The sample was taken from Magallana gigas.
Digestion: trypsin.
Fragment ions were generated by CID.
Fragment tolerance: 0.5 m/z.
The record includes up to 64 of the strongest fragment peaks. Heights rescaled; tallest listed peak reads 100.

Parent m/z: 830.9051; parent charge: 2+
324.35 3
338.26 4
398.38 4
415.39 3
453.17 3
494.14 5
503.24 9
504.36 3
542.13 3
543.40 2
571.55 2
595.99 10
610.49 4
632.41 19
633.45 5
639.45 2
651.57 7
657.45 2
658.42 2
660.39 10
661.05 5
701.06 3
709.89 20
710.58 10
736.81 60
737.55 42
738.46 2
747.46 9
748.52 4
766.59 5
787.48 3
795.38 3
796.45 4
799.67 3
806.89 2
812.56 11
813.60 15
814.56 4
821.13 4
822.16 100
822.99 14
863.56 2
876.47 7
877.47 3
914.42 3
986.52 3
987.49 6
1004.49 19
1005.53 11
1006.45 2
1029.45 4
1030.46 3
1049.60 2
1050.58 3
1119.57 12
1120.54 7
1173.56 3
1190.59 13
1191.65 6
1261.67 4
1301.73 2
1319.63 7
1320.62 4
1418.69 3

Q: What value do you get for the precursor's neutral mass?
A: Applying (m/z − 1.00728) × 2 yields 1659.796 Da.

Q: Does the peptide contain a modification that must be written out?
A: No, none to report.

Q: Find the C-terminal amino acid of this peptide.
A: Lysine [K].

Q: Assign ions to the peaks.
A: 632.41 (y5); 747.46 (y6); 876.47 (y7); 1004.49 (y8); 1119.57 (y9); 1190.59 (y10); 595.99 (y10²⁺); 1319.63 (y11); 660.39 (y11²⁺); 1418.69 (y12); 709.89 (y12²⁺); 766.59 (y13²⁺); 657.45 (b6); 914.42 (b8); 1029.45 (b9); 398.38 (y3-H2O); 986.52 (y8-H2O); 987.49 (y8-NH3); 1173.56 (y10-NH3); 324.35 (b3-H2O); 453.17 (b4-H2O); 639.45 (b6-H2O); 503.24 (y4 or y8²⁺); 822.16 (precursor-H2O²⁺); 633.45 (y5 M+1); 748.52 (y6 M+1); 877.47 (y7 M+1); 1005.53 (y8 M+1); 1030.46 (b9 M+1); 1120.54 (y9 M+1); 1191.65 (y10 M+1); 1320.62 (y11 M+1)

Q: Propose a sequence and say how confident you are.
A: EIVEADQEDESLRK
Match probability: 99%
Other candidates: -